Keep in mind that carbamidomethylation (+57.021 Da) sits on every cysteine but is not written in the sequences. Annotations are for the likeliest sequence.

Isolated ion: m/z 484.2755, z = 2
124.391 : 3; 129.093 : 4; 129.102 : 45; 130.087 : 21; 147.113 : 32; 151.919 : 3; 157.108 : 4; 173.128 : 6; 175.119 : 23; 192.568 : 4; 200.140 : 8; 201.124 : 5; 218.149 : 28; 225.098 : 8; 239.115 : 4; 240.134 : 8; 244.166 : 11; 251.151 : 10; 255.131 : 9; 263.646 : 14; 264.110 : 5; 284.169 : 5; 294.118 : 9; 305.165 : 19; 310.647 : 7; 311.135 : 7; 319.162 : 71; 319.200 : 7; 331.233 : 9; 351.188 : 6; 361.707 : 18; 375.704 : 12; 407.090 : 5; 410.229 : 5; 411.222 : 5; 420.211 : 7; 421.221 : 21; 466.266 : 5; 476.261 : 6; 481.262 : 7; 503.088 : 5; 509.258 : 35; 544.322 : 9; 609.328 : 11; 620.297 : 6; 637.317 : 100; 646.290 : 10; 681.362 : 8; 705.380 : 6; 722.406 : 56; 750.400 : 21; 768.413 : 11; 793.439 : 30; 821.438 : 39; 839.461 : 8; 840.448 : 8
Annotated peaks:
129.102	y1-H2O
130.087	y1-NH3
147.113	y1
200.140	y2-H2O
201.124	y2-NH3
218.149	y2
225.098	internal HS
255.131	b5(2+)
310.647	b6-NH3(2+)
319.162	b6(2+)
331.233	y3
351.188	b3
375.704	b7(2+)
411.222	b8(2+)
420.211	b4-H2O
481.262	a5
509.258	b5
637.317	b6
722.406	a7
750.400	b7
793.439	y8-H2O
821.438	b8
Possible identities:
1) RGHSAQIAK 0.98
Mods: none
Molecular formula: C40H70N16O12
Monoisotopic mass: 966.5359 Da
Precursor error: +0.6 ppm

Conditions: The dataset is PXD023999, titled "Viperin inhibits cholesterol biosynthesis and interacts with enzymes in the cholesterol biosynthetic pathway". Sampled organism(s): Homo sapiens. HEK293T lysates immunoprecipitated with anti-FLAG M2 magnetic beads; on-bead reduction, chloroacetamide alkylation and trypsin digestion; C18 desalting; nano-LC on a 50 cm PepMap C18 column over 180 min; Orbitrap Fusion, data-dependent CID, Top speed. Conditions of this sample: strain: HEK293T; material: cells; genotype: 3x-FLAG empty vector; treatment: anti-FLAG pull-down; extract: anti-FLAG immunoprecipitation. The proteins were cleaved with trypsin. The spectra come from Orbitrap Fusion, and fragmentation was by HCD.